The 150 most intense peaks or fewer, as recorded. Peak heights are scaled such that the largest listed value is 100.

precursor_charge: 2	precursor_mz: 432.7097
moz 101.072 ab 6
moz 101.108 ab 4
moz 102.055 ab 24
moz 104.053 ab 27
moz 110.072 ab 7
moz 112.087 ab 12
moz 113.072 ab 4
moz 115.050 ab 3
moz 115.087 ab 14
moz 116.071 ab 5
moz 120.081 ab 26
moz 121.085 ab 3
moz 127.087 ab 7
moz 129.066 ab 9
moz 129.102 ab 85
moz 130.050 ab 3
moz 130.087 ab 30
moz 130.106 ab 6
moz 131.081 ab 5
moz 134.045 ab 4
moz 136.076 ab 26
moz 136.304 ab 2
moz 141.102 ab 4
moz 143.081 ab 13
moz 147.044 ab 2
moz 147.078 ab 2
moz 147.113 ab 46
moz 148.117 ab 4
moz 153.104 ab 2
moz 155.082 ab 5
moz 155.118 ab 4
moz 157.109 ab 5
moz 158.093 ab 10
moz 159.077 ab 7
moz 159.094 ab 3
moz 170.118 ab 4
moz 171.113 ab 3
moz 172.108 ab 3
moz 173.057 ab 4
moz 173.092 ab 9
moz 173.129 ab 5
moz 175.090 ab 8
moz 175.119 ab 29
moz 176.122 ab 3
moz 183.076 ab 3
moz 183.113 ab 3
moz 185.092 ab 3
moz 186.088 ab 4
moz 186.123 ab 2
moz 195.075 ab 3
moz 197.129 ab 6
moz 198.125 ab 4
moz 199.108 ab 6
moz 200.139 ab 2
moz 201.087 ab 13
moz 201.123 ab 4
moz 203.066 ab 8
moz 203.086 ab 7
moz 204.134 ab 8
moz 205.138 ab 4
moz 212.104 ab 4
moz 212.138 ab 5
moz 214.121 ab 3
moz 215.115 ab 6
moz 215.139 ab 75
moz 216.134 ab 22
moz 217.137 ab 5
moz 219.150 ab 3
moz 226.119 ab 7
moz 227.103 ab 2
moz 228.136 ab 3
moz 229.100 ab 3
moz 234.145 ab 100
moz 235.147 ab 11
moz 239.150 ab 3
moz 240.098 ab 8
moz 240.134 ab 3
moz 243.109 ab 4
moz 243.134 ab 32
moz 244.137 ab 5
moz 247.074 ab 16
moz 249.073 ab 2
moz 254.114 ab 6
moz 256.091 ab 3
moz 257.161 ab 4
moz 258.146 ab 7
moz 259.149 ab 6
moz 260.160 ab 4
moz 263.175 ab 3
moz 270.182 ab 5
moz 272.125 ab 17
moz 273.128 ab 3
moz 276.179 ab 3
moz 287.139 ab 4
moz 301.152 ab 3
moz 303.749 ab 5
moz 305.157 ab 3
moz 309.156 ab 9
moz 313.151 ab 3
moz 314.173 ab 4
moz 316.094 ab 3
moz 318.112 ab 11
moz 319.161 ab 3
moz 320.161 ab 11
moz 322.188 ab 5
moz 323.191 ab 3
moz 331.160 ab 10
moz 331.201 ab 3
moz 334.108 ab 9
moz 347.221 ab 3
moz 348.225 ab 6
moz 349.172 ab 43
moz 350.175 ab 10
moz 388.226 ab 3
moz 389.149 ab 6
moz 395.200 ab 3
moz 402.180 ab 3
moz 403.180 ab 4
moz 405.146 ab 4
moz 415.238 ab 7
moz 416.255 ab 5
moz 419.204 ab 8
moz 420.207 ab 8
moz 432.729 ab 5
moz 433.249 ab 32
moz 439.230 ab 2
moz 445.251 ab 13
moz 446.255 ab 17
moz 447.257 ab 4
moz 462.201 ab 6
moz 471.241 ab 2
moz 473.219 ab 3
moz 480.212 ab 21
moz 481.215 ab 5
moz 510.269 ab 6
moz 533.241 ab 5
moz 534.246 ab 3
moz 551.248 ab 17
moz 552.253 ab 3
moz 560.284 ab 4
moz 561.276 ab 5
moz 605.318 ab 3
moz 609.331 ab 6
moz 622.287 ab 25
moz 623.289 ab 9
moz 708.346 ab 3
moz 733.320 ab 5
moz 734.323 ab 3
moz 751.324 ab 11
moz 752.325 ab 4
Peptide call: IEAAMDSK
Posterior probability: 99%
Alternative assignments: none found
Calculated mass: 863.4059 Da
Mass error: -1.2 ppm
Explained intensity: 59%
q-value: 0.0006
From protein: Protein phosphatase PP2A regulatory subunit A (Pp2A-29B, M9NDI6)
Observed mass: 863.405 Da
Stretches of unproven order: none
Labelled peaks:
- 101.11: Imm-K
- 102.06: Imm-E
- 104.05: Imm-M
- 115.09: internal AA-CO
- 129.10: y1-H2O+
- 130.09: y1-NH3+
- 130.11: y1-H2O+ iso1
- 143.08: internal AA
- 147.11: y1+
- 148.12: y1+ iso1
- 173.09: internal EA-CO
- 175.09: internal AM-CO
- 183.08: internal EA-H2O
- 201.09: internal EA
- 203.07: internal DS
- 203.09: internal AM
- 215.14: a2+
- 216.13: y2-H2O+
- 217.14: y2-H2O+ iso1
- 234.15: y2+
- 235.15: y2+ iso1
- 243.13: b2+
- 244.14: b2+ iso1
- 247.07: internal MD
- 254.11: internal EAA-H2O
- 272.13: internal EAA
- 273.13: internal EAA iso1
- 314.17: b3+
- 316.09: internal MDS-H2O
- 318.11: internal AMD
- 331.16: y3-H2O+
- 334.11: internal MDS
- 349.17: y3+
- 350.18: y3+ iso1
- 389.15: internal AAMD
- 405.15: internal AMDS
- 462.20: y4-H2O+
- 480.21: y4+
- 481.22: y4+ iso1
- 533.24: y5-H2O+
- 534.25: y5-H2O+ iso1
- 551.25: y5+
- 552.25: y5+ iso1
- 622.29: y6+
- 623.29: y6+ iso1
- 733.32: y7-H2O+
- 734.32: y7-H2O+ iso1
- 751.32: y7+
- 752.33: y7+ iso1

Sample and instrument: The origin of the sample is Drosophila melanogaster. The sample: extract: affinity pull-down. Digest: trypsin. Spectra from Q Exactive, fragmentation method HCD.